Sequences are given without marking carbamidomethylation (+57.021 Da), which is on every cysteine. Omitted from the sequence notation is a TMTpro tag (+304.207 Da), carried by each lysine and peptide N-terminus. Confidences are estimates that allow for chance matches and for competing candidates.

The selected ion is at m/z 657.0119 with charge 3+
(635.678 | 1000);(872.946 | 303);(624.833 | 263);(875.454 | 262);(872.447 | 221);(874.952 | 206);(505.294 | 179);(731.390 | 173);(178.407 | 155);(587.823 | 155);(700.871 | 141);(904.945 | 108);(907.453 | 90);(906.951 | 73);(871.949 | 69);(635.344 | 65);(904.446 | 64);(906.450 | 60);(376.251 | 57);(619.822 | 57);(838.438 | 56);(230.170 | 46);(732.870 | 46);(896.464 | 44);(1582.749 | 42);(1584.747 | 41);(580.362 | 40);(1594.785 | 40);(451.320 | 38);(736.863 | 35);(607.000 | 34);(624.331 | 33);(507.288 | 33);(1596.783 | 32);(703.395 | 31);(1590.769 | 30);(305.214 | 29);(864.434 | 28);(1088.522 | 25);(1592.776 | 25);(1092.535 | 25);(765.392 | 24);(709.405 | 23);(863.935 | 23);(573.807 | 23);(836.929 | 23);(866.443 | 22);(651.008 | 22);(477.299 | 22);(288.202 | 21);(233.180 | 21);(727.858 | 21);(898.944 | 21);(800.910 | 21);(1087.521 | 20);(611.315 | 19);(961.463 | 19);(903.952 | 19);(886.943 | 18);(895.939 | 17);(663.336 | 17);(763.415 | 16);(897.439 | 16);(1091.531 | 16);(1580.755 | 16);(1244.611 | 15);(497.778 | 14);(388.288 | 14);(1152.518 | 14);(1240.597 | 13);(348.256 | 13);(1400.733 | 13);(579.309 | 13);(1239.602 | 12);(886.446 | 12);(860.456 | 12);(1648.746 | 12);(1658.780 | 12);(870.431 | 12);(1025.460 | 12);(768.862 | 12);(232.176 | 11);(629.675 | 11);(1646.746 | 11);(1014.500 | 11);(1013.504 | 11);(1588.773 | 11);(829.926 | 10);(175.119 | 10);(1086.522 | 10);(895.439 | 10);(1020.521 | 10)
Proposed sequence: AEPEPM(+15.99)REEEK
P(correct): 90%
Next best: -
Matched intensity: 39%
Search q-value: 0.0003
Protein match: SURP and G-patch domain-containing protein 2 (SUGP2, Q8IX01)
Residues: 547-557
Protein's organism: Homo sapiens
Residues the ladder does not order: P3-E4, P5-M6, R7-E8
Peak annotations: 305.214 [intact tag] | 348.256 [a1] | 376.251 [b1] | 451.320 [y1] | 477.299 [a2] | 497.778 [y5++] | 505.294 [b2] | 580.362 [y2] | 587.823 [y7-CH4SO++] | 619.822 [y7++] | 635.678 [parent-CH4SO+++] | 651.008 [parent-H2O+++] | 700.871 [y9-CH4SO++] | 703.395 [a4] | 709.405 [y3] | 731.390 [b4] | 732.870 [y9++] | 1400.733 [y9-CH4SO]

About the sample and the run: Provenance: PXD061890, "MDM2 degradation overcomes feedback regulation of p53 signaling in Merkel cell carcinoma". The origin of the sample is Homo sapiens. Digestion: trypsin. The measurements used Orbitrap Fusion Lumos as the mass spectrometer and HCD for fragmentation.